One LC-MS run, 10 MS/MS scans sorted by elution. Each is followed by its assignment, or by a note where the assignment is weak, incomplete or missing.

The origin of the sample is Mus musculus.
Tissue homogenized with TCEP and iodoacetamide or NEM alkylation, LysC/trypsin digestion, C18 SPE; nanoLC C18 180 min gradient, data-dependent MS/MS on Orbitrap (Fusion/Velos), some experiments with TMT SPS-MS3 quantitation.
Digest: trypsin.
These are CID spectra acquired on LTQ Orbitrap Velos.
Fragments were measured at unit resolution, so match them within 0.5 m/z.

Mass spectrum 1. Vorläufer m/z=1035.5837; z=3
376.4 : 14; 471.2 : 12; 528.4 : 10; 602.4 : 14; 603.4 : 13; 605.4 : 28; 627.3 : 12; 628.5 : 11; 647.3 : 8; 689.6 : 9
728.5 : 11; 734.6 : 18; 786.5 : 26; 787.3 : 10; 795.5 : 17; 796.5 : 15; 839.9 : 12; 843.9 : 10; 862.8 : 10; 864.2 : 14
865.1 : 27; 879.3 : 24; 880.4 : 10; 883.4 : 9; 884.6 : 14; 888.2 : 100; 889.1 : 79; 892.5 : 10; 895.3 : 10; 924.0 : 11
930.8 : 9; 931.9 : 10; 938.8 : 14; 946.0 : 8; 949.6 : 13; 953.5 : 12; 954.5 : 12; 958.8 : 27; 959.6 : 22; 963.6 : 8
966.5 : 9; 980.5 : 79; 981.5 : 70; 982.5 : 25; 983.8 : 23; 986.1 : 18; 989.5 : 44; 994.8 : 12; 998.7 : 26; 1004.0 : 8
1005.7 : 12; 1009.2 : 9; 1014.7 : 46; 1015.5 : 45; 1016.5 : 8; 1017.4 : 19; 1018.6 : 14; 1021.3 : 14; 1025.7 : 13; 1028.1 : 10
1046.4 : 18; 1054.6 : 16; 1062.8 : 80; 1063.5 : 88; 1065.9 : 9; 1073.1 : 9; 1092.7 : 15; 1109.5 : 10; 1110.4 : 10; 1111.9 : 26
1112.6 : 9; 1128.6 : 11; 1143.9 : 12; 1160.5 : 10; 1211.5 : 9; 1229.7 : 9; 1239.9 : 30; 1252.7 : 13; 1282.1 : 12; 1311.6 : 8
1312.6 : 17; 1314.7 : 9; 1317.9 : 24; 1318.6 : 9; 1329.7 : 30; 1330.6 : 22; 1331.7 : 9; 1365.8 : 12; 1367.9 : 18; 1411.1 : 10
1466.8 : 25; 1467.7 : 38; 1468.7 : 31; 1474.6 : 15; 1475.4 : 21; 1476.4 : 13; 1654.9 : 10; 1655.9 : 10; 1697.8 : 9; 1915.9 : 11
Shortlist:
* [+229.1629]-AAVGVTGNDITTPPN[+0.9840]K[+229.1629]EPPPSPEK[+229.1629] - moderate, 65%
* [+229.1629]-AAVGVTGN[+0.9840]DITTPPNK[+229.1629]EPPPSPEK[+229.1629] - very weak, 20%
Same sequence; the site is what is uncertain.
Source protein: Microtubule-associated protein 4 (Map4, P27546)
Interpreted peaks for the leading candidate:
* 602.4 = y_3+
* 786.5 = y_5+
* 883.4 = y_6+
* 980.5 = y_7+
* 1466.8 = y_9+
* 839.9 = y_11++
* 888.2 = y_12++
* 989.5 = y_14++
* 1046.4 = y_15++
* 1239.9 = y_19++
* 1317.9 = y_21++
* 471.2 = b_3+
* 528.4 = b_4+
* 627.3 = b_5+
* 728.5 = b_6+
* 1014.7 = b_9+
* 1329.7 = b_12+
* 998.7 = b_16++
* 1063.5 = b_17++
* 1252.7 = b_21++
* 1160.5 = y_17++ or b_19++
* 1330.6 = b_12+ 13C

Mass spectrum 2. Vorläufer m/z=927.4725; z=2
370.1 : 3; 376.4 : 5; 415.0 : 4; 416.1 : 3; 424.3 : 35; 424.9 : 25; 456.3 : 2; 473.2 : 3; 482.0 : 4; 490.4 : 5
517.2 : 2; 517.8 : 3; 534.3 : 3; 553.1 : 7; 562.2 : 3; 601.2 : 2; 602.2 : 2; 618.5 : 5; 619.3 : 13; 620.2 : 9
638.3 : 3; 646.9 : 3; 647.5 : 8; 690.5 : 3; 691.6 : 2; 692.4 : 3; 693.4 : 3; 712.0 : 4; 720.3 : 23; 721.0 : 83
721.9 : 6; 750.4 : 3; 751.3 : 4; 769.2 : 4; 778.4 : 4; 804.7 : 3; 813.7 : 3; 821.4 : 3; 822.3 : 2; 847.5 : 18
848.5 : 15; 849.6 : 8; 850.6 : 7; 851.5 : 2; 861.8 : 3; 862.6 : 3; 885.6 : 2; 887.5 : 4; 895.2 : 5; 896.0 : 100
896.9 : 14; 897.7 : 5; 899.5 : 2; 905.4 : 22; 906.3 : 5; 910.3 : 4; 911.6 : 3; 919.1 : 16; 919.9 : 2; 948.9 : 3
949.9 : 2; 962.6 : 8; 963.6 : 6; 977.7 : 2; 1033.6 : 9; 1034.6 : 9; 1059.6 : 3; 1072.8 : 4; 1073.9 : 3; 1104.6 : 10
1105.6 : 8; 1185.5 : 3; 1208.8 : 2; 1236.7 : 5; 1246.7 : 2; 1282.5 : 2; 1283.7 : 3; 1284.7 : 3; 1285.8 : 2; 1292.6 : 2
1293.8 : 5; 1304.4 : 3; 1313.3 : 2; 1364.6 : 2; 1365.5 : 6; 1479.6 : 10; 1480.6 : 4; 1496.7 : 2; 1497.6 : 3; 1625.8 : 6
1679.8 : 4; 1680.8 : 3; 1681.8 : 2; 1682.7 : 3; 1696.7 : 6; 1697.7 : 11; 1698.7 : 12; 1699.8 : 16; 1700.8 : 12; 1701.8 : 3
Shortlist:
* C[+125.0477]ADFGMAADK[+229.1629]NK[+229.1629] - very strong, 99%
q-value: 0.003 | Source protein: Propionyl-CoA carboxylase beta chain, mitochondrial (Pccb, Q99MN9)
Interpreted peaks:
* 376.4 = y_1+
* 490.4 = y_2+
* 847.5 = y_3+
* 962.6 = y_4+
* 1033.6 = y_5+
* 1104.6 = y_6+
* 1292.6 = y_8+
* 646.9 = y_8++
* 720.3 = y_9++
* 1625.8 = y_11+
* 415.0 = b_3+
* 562.2 = b_4+
* 619.3 = b_5+
* 750.4 = b_6+
* 821.4 = b_7+
* 1364.6 = b_10+
* 473.2 = y_2-NH3+
* 601.2 = b_5-H2O+
* 1105.6 = y_6+ 13C

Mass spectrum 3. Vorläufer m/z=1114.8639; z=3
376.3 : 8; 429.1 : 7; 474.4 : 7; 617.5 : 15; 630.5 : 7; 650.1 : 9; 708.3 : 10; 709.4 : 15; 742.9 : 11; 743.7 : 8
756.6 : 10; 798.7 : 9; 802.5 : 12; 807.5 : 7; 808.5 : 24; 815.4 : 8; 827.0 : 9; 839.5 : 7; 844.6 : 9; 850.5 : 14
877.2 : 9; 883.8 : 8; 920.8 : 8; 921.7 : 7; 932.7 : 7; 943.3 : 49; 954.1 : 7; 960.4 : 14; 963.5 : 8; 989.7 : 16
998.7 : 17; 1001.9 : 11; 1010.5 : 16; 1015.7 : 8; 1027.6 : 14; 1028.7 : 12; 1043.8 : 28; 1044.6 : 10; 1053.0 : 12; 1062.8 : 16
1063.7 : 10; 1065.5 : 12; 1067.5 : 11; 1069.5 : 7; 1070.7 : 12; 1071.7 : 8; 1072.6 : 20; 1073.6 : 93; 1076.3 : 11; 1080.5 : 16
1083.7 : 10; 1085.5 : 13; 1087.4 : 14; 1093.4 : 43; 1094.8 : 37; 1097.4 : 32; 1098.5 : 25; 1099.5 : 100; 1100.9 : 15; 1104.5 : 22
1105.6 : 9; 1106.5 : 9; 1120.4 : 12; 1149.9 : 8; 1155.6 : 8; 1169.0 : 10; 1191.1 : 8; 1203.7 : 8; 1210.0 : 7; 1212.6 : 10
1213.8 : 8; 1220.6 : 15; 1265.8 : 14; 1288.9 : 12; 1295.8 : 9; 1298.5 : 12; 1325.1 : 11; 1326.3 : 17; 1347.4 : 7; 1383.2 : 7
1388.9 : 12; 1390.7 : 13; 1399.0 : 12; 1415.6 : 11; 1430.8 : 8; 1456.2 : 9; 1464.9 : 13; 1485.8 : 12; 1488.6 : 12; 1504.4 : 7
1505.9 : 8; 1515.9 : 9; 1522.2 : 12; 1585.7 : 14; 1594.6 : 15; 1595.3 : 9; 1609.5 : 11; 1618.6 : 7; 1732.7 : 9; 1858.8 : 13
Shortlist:
* [+229.1629]-ADMVC[+125.0477]NSQANDILQ[+0.9840]HQDPSC[+125.0477]GGTTK[+229.1629] - weak, 40%
* [+229.1629]-ADMVC[+125.0477]N[+0.9840]SQANDILQHQDPSC[+125.0477]GGTTK[+229.1629] - very weak, 30%
* [+229.1629]-ADMVC[+125.0477]NSQAN[+0.9840]DILQHQDPSC[+125.0477]GGTTK[+229.1629] - very weak, 15%
Same sequence; the site is what is uncertain.
Source protein: Gamma-taxilin (Txlng, Q8BHN1)
Interpreted peaks for the leading candidate:
* 376.3 = y_1+
* 1104.5 = y_8+
* 742.9 = y_11++
* 807.5 = y_12++
* 1070.7 = y_17++
* 1399.0 = y_22++
* 1522.2 = y_24++
* 1858.8 = b_14+
* 998.7 = b_15++
* 1062.8 = b_16++
* 1120.4 = b_17++
* 1326.3 = b_20++
* 1383.2 = b_22++
* 960.4 = a_6+
* 1169.0 = b_18++ or y_19-H2O++
* 1105.6 = y_8+ 13C

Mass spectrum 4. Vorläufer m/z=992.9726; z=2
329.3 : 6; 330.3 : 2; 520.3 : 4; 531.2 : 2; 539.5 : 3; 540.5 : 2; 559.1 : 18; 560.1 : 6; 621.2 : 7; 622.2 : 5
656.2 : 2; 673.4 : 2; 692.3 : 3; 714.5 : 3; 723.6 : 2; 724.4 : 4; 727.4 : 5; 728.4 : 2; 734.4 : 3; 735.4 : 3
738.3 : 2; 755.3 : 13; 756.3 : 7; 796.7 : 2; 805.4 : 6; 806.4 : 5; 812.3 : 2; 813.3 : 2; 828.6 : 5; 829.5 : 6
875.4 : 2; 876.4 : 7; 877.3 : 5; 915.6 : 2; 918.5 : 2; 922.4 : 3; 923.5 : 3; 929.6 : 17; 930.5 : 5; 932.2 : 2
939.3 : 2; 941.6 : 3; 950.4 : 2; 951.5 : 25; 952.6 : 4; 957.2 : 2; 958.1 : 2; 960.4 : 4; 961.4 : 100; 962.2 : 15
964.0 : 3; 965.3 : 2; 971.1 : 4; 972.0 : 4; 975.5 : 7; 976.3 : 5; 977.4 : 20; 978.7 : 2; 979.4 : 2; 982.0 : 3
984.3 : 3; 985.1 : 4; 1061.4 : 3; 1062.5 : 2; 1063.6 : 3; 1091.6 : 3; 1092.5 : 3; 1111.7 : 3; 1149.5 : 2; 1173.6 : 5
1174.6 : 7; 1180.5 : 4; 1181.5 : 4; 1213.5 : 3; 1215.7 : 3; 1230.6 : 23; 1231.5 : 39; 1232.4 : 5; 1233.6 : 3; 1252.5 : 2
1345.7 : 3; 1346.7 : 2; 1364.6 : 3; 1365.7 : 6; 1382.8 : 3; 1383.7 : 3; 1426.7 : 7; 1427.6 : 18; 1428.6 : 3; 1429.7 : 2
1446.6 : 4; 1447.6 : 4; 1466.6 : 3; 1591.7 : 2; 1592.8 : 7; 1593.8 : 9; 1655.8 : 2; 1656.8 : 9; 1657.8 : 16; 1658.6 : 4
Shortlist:
* C[+125.0477]SNEPVGPSIAALTSEER - very strong, 99%
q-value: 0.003 | Source protein: Peroxisomal carnitine O-octanoyltransferase (Crot, Q9DC50)
Interpreted peaks:
* 520.3 = y_4+
* 621.2 = y_5+
* 734.4 = y_6+
* 805.4 = y_7+
* 876.4 = y_8+
* 1173.6 = y_11+
* 1230.6 = y_12+
* 1426.7 = y_14+
* 559.1 = b_4+
* 656.2 = b_5+
* 755.3 = b_6+
* 812.3 = b_7+
* 1180.5 = b_11+
* 1364.6 = b_13+
* 1213.5 = y_12-NH3+
* 738.3 = b_6-NH3+
* 1447.6 = b_14-H2O+
* 560.1 = b_4+ 13C
* 756.3 = b_6+ 13C
* 877.3 = y_8+ 13C

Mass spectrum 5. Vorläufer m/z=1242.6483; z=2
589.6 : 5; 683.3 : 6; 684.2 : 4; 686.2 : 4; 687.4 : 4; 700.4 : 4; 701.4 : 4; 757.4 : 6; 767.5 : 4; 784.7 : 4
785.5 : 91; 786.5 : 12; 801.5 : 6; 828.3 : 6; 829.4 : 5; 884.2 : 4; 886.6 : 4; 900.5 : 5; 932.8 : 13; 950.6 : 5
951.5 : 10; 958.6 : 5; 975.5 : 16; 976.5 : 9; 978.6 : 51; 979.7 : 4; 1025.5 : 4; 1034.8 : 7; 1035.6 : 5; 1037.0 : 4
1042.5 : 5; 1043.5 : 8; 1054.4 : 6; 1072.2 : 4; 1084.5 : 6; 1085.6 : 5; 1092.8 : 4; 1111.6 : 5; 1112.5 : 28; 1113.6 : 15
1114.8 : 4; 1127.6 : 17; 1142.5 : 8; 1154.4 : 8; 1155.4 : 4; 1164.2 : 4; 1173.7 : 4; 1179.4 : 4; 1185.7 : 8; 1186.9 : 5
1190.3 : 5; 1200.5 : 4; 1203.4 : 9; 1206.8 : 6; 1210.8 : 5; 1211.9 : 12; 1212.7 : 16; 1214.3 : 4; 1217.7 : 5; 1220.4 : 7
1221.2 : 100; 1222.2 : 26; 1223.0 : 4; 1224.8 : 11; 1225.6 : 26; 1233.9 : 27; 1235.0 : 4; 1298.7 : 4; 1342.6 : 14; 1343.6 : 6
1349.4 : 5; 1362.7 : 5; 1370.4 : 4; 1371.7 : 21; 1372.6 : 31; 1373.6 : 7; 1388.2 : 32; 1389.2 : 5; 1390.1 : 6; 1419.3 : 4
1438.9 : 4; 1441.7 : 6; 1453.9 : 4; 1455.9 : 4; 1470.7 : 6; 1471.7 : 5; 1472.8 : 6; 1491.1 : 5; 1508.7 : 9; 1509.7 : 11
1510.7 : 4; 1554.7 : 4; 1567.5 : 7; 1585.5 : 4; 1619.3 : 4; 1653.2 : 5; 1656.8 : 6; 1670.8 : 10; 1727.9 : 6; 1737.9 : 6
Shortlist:
* [+229.1629]-GVNWAAFHPTMPLIVSGADDR with an M+1 precursor - moderate, 75%
Interpreted peaks:
* 1042.5 = y_10+
* 1173.7 = y_11+
* 1371.7 = y_13+
* 1508.7 = y_14+
* 757.4 = b_5+
* 975.5 = b_7+
* 1112.5 = b_8+
* 1441.7 = b_11+
* 932.8 = b_15++
* 1025.5 = y_10-NH3+
* 1084.5 = a_8+
* 1233.9 = prec-NH3++
* 976.5 = b_7+ 13C
* 1113.6 = b_8+ 13C

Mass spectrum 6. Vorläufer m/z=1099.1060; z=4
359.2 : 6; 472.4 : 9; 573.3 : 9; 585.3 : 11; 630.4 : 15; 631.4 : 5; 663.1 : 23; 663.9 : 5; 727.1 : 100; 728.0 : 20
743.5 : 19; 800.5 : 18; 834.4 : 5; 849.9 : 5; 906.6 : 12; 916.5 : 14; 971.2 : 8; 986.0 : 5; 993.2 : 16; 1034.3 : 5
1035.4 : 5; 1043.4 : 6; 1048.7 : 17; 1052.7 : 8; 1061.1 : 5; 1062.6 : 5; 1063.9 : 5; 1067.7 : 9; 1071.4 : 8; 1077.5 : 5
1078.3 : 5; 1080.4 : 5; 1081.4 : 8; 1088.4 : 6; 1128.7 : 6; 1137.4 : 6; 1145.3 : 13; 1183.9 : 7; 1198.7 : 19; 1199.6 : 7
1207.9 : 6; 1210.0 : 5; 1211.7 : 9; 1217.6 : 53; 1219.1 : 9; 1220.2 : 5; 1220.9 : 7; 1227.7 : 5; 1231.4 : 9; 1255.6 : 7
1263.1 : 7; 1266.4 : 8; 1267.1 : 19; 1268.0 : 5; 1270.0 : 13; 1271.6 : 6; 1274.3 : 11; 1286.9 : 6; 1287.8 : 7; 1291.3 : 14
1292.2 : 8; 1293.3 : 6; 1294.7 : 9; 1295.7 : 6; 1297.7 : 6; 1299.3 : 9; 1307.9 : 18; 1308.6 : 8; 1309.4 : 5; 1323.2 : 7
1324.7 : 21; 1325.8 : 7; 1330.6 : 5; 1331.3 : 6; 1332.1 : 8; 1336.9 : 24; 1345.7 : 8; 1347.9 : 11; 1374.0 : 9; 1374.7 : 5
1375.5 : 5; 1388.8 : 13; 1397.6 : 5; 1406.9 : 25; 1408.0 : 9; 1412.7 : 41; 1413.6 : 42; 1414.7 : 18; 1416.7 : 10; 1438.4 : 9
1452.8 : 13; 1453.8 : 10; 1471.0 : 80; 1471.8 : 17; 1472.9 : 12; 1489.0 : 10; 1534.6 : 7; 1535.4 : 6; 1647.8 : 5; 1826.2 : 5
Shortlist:
* [+229.1629]-EITGIGPSTTTETETIAK[+229.1629]YEIMDGAPVK[+229.1629]GESIPIR with an M+1 precursor - very strong, 99%
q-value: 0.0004 | Source protein: Vacuolar protein sorting-associated protein 26A (Vps26a, P40336)
Interpreted peaks:
* 585.3 = y_5+
* 1128.7 = y_8+
* 1227.7 = y_9+
* 663.1 = y_10++
* 1452.8 = y_12+
* 727.1 = y_12++
* 906.6 = y_15++
* 1052.7 = y_17++
* 1231.4 = y_18++
* 1267.1 = y_19++
* 1323.2 = y_20++
* 1374.0 = y_21++
* 916.5 = y_21+++
* 1438.4 = y_22++
* 1489.0 = y_23++
* 993.2 = y_23+++
* 1198.7 = y_29+++
* 1274.3 = y_32+++
* 359.2 = b_1+
* 472.4 = b_2+
* 573.3 = b_3+
* 630.4 = b_4+
* 743.5 = b_5+
* 800.5 = b_6+
* 1287.8 = b_11+
* 1416.7 = b_12+
* 1145.3 = b_18++
* 1291.3 = b_20++
* 1347.9 = b_21++
* 1413.6 = b_22++
* 1471.0 = b_23++
* 1270.0 = b_30+++
* 1299.3 = b_31+++
* 1336.9 = b_32+++
* 1406.9 = b_34+++
* 1067.7 = b_9-H2O+
* 1217.6 = y_30+++ or b_19-H2O++
* 1307.9 = y_33+++ or y_10-NH3+
* 631.4 = b_4+ 13C
* 1453.8 = y_12+ 13C

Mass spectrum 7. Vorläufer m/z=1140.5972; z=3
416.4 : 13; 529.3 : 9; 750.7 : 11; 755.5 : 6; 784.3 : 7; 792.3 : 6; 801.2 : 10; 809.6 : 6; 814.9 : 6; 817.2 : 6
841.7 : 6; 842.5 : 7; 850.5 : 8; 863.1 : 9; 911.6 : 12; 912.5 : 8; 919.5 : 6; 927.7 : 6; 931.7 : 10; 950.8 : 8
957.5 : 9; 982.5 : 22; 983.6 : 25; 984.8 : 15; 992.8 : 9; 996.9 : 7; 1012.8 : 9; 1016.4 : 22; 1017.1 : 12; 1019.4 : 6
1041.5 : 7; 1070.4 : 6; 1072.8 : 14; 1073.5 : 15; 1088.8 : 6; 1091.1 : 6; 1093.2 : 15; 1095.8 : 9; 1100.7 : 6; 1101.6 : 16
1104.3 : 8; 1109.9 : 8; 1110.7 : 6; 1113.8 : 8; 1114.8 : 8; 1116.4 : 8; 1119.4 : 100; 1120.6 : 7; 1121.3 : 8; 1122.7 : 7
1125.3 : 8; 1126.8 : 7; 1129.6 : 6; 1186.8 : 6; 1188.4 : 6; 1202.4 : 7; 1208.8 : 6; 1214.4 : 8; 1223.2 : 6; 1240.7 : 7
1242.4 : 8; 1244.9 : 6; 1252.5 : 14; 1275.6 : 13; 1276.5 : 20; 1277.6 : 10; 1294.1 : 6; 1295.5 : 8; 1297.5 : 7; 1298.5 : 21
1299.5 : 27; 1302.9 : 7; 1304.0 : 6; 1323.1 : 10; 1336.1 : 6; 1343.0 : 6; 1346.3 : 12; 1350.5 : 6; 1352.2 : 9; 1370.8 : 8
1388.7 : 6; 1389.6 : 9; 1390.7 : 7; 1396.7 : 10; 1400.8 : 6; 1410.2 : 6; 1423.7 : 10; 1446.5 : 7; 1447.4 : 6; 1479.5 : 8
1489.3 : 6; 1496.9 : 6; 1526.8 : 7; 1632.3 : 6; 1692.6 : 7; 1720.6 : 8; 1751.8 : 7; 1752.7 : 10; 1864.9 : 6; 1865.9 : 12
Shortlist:
* [+229.1629]-GQ[+0.9840]K[+229.1629]PELQM[+15.9949]LTVSEDLPFDNVEGGVWR - weak, 45%
* [+229.1629]-GQK[+229.1629]PELQM[+15.9949]LTVSEDLPFDN[+0.9840]VEGGVWR - very weak, 15%
* [+229.1629]-GQK[+229.1629]PELQ[+0.9840]M[+15.9949]LTVSEDLPFDNVEGGVWR - very weak, 10%
Same sequence; the site is what is uncertain.
Interpreted peaks for the leading candidate:
* 1275.6 = y_11+
* 1388.7 = y_12+
* 416.4 = b_2+
* 1240.7 = b_7+
* 1073.5 = b_15++
* 1252.5 = b_18++
* 1423.7 = b_21++
* 755.5 = b_3-H2O+
* 982.5 = b_5-NH3+

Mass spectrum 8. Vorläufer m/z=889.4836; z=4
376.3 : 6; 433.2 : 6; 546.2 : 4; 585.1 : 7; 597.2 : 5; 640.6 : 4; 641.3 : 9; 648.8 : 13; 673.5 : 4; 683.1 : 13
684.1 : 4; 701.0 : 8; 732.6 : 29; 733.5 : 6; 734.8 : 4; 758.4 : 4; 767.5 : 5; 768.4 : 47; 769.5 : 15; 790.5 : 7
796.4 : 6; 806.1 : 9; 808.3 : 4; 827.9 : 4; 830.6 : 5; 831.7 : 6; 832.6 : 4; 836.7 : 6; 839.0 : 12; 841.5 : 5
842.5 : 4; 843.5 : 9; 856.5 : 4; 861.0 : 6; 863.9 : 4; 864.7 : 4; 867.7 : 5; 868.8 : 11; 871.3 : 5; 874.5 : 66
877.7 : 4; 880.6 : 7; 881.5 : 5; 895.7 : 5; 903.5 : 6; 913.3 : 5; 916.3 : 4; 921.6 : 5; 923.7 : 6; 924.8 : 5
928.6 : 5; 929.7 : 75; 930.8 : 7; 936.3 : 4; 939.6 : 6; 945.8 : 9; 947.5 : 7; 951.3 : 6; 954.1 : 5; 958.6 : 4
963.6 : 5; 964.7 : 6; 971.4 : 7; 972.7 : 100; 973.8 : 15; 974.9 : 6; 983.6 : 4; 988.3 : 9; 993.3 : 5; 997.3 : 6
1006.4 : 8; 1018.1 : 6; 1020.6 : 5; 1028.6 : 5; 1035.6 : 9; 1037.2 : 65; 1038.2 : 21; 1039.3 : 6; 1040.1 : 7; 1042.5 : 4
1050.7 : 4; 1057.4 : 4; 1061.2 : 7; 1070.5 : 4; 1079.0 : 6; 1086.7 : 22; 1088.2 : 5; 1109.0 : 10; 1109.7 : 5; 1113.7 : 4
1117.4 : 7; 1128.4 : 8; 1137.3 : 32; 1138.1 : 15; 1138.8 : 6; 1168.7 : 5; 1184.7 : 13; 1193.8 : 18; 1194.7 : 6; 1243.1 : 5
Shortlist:
* [+229.1629]-SLPLQP[+15.9949]GMVITVEPGIYIPEDDRDAPEK[+229.1629] with an M+1 precursor - moderate, 75%
* [+229.1629]-SLPLQPGM[+15.9949]VITVEPGIYIPEDDRDAPEK[+229.1629] with an M+1 precursor - very weak, 25%
Same sequence; the site is what is uncertain.
Source protein: Xaa-Pro aminopeptidase 3 (Xpnpep3, B7ZMP1)
Interpreted peaks for the leading candidate:
* 376.3 = y_1+
* 673.5 = y_4+
* 839.0 = y_12++
* 972.7 = y_15++
* 648.8 = y_15+++
* 1037.2 = y_16++
* 1086.7 = y_17++
* 1137.3 = y_18++
* 1193.8 = y_19++
* 929.7 = y_23+++
* 640.6 = b_4+
* 768.4 = b_5+
* 1168.7 = b_9+
* 806.1 = b_13++
* 1184.7 = y_19-H2O++
* 769.5 = b_5+ 13C

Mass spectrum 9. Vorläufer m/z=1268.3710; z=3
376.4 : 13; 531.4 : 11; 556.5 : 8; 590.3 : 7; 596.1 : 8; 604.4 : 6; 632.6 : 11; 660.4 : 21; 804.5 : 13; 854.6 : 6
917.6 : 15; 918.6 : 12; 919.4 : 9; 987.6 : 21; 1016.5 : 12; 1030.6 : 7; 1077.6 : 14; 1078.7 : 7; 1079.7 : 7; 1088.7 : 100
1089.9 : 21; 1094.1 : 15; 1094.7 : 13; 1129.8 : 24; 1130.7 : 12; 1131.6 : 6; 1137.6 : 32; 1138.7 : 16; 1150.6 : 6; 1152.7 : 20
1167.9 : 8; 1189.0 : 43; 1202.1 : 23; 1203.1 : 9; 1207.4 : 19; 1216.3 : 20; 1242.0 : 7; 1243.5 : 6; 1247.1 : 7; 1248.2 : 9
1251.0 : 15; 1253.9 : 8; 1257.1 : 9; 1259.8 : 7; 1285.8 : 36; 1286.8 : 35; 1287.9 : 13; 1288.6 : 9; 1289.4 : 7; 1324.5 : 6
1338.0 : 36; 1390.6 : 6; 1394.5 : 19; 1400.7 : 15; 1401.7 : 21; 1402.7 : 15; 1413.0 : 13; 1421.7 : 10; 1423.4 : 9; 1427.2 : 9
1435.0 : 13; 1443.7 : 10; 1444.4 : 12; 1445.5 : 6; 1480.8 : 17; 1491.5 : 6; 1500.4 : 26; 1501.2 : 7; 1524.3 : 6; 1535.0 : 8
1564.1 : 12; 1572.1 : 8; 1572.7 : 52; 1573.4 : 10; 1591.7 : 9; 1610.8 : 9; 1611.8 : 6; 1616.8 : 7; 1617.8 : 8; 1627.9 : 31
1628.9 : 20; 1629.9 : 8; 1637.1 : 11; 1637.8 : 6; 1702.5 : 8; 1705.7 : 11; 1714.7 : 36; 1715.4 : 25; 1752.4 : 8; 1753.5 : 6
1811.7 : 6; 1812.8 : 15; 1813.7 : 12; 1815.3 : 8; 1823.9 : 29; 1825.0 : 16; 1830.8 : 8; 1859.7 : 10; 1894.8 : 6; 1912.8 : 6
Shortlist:
* [+229.1629]-ATEEPSGTGSDELIK[+229.1629]SDQVN[+0.9840]GVLVLSLLDK[+229.1629] - strong, 95%
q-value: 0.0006 | Source protein: Caveolae-associated protein 1 (Cavin1, O54724)
Interpreted peaks:
* 376.4 = y_1+
* 604.4 = y_3+
* 804.5 = y_5+
* 917.6 = y_6+
* 1129.8 = y_8+
* 1285.8 = y_10+
* 1400.7 = y_11+
* 1627.9 = y_13+
* 1094.1 = y_16++
* 1150.6 = y_17++
* 1207.4 = y_18++
* 1401.7 = y_22++
* 1524.3 = y_25++
* 1572.7 = y_26++
* 1637.1 = y_27++
* 1752.4 = y_29++
* 531.4 = b_3+
* 660.4 = b_4+
* 1390.6 = b_12+
* 1616.8 = b_14+
* 1088.7 = b_17++
* 1152.7 = b_18++
* 1202.1 = b_19++
* 1259.8 = b_20++
* 1288.6 = b_21++
* 1338.0 = b_22++
* 1394.5 = b_23++
* 1500.4 = b_25++
* 1714.7 = b_29++
* 1243.5 = b_11-H2O+
* 1435.0 = b_24-H2O++
* 1491.5 = b_25-H2O++
* 1535.0 = b_26-H2O++
* 987.6 = b_15++ or y_24+++
* 1016.5 = y_7+ or y_25+++
* 1443.7 = b_24++ or y_23-NH3++
* 1130.7 = y_8+ 13C
* 1286.8 = y_10+ 13C
* 1617.8 = b_14+ 13C
* 1628.9 = y_13+ 13C

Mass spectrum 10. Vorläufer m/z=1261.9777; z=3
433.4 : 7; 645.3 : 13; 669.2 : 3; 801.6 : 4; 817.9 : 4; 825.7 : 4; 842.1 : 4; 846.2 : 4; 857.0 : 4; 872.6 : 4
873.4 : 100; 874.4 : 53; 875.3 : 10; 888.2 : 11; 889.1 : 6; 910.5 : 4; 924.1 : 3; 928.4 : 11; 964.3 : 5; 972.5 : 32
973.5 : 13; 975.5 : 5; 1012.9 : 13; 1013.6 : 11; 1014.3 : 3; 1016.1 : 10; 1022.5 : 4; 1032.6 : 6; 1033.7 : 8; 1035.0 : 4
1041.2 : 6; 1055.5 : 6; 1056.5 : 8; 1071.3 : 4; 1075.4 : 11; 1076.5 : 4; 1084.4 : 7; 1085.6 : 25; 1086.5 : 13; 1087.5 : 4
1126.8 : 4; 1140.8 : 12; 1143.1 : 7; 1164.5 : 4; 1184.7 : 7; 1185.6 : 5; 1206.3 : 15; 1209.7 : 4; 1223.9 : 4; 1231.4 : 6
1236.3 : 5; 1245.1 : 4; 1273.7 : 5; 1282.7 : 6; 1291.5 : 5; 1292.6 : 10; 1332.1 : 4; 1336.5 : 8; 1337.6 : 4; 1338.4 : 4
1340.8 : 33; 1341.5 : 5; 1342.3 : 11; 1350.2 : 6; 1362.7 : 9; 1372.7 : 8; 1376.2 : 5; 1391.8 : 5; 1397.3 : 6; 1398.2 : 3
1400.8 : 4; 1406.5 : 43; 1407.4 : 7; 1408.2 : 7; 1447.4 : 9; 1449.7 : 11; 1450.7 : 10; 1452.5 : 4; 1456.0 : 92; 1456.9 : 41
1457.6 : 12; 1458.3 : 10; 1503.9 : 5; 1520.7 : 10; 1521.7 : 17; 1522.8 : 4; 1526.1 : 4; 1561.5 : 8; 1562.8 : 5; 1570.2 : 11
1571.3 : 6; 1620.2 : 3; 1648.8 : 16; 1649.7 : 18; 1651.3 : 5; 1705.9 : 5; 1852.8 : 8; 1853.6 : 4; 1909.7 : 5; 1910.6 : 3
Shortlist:
* [+229.1629]-N[+0.9840]YDGDVQSDILAQGFGSLGLMTSVLVC[+125.0477]PDGK[+229.1629] - weak, 45%
* [+229.1629]-NYDGDVQSDILAQGFGSLGLMTSVLVC[+125.0477]PDGK[+229.1629] with an M+1 precursor - very weak, 25%
* [+229.1629]-NYDGDVQ[+0.9840]SDILAQGFGSLGLMTSVLVC[+125.0477]PDGK[+229.1629] - very weak, 25%
Source protein: Isocitrate dehydrogenase [NADP], mitochondrial (Idh2, P54071)
Interpreted peaks for the leading candidate:
* 645.3 = y_4+
* 873.4 = y_5+
* 972.5 = y_6+
* 1085.6 = y_7+
* 1184.7 = y_8+
* 1372.7 = y_10+
* 1022.5 = b_7+
* 1521.7 = b_12+
* 1649.7 = b_13+
* 1056.5 = b_18++
* 1140.8 = b_20++
* 1350.2 = b_24++
* 1406.5 = b_25++
* 1456.0 = b_26++
* 1570.2 = b_27++
* 928.4 = y_15-H2O++
* 1075.4 = b_19-H2O++
* 1447.4 = b_26-H2O++
* 874.4 = y_5+ 13C
* 973.5 = y_6+ 13C
* 1086.5 = y_7+ 13C
* 1185.6 = y_8+ 13C
* 1522.8 = b_12+ 13C